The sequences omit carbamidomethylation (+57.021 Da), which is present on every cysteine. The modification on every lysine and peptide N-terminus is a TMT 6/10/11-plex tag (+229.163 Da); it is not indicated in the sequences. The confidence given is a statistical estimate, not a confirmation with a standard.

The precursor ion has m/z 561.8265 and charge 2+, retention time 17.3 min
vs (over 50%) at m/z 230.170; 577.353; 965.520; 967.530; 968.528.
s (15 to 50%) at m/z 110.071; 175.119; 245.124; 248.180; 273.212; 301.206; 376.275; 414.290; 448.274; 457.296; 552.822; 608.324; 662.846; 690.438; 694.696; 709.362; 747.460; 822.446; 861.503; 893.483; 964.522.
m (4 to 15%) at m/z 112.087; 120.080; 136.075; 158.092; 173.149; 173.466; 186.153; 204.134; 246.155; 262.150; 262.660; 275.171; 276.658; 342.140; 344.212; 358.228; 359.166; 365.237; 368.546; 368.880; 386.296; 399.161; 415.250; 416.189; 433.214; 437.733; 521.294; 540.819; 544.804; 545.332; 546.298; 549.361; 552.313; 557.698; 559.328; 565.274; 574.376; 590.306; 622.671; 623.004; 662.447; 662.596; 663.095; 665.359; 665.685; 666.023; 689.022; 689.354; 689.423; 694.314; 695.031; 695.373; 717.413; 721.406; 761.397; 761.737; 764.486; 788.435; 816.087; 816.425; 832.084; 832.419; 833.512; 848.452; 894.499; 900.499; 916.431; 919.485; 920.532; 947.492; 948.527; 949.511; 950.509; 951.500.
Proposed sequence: ALYLGNSR, very high
Chemical formula: C47[13C]4H84N13[15N]O14
Error: -1.0 ppm
Backbone bonds with an ion: 7 of 7
Protein match: Uncharacterized protein (CTHT_0066560, G0SGJ6)
Location: 305-312
Ions assigned: {"230.17": "whole tag", "577.35": "b3", "301.21": "b1", "822.45": "y7", "175.12": "y1", "747.46": "b5", "690.44": "b4", "414.29": "b2", "709.36": "y6", "552.82": "precursor-H2O++", "861.50": "b6", "273.21": "a1", "245.12": "y2-NH3", "136.08": "Y immonium", "546.30": "y5", "158.09": "y1-NH3", "433.21": "y4", "948.53": "b7", "359.17": "y3-NH3", "112.09": "R-NH3 immonium", "549.36": "a3", "262.15": "y2", "833.51": "a6", "386.30": "a2", "662.45": "a4", "416.19": "y4-NH3", "920.53": "a7"}

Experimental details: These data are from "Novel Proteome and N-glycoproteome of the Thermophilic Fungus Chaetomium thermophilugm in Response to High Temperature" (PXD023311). The sample was taken from Thermochaetoides thermophila. The study asks how the thermophilic fungus Chaetomium thermophilum adapts to high temperature. Mycelia grown for 3 days at the minimum, optimum and maximum growth temperatures (30, 50 and 55 °C) were compared by TMT-labelled quantitative proteomics and HILIC-enriched N-glycoproteomics. The proteins were cleaved with trypsin. The fragmentation method was HCD, and the measurements were made on Q Exactive Plus.